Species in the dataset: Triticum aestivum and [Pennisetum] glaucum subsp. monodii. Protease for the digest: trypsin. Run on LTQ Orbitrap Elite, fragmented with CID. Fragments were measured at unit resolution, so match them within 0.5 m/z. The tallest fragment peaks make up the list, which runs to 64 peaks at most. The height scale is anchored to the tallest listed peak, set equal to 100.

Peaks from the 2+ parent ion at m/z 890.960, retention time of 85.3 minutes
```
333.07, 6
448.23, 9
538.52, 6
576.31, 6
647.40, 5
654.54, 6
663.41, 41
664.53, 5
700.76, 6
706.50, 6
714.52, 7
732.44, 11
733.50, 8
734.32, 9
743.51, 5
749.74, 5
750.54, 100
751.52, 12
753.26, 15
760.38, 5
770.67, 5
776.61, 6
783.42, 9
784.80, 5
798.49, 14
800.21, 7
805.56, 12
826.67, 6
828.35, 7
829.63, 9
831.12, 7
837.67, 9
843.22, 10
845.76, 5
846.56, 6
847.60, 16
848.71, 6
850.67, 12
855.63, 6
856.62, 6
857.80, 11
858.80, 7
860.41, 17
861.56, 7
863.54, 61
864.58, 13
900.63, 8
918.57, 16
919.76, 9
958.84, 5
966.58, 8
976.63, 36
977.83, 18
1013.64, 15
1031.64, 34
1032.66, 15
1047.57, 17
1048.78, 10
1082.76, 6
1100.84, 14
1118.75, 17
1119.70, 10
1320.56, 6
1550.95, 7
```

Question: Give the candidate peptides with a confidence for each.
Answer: VLFTSDAALLSSQDTGR
How sure: 99%

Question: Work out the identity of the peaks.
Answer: 448.23 = y4, 576.31 = y5, 663.41 = y6 or b6, 706.50 = a7, 732.44 = y7-H2O, 750.54 = y7, 751.52 = y7 M+1, 805.56 = b8, 846.56 = y8-NH3, 863.54 = y8, 864.58 = y8 M+1, 900.63 = b9-H2O, 918.57 = b9, 919.76 = b9 M+1, 976.63 = y9, 977.83 = y9 M+1, 1013.64 = b10-H2O, 1031.64 = b10, 1032.66 = b10 M+1, 1047.57 = y10, 1118.75 = b11 or y11, 1550.95 = y15-H2O

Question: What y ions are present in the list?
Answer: y4, y5, y7, y8, y9 and y10.